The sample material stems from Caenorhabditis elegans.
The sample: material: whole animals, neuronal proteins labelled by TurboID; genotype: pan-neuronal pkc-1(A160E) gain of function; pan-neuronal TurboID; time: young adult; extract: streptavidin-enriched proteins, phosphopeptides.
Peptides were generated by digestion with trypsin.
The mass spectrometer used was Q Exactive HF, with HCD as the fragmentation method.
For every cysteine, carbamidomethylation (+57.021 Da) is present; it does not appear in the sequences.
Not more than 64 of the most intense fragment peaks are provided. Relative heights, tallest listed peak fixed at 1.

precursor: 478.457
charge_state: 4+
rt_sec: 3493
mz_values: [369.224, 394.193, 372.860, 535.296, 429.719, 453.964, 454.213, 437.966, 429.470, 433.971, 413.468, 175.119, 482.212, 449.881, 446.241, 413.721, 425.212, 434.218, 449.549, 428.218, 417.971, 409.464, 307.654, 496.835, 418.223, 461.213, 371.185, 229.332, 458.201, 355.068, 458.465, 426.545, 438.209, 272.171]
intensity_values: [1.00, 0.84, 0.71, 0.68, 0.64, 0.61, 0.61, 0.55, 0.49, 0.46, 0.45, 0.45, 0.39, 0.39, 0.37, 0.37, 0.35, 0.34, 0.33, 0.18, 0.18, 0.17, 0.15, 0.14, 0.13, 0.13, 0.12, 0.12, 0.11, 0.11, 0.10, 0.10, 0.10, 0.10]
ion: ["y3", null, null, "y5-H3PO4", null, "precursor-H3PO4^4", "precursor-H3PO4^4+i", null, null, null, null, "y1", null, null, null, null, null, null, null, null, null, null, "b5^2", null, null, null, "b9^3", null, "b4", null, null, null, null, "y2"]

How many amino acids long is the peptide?
It has 15 residues.

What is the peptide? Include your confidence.
ADRDRPM(+15.99)RPS(+79.97)PS(+79.97)PPR
Confidence: secure
Other contenders: none

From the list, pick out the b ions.
b4, b5 and b9.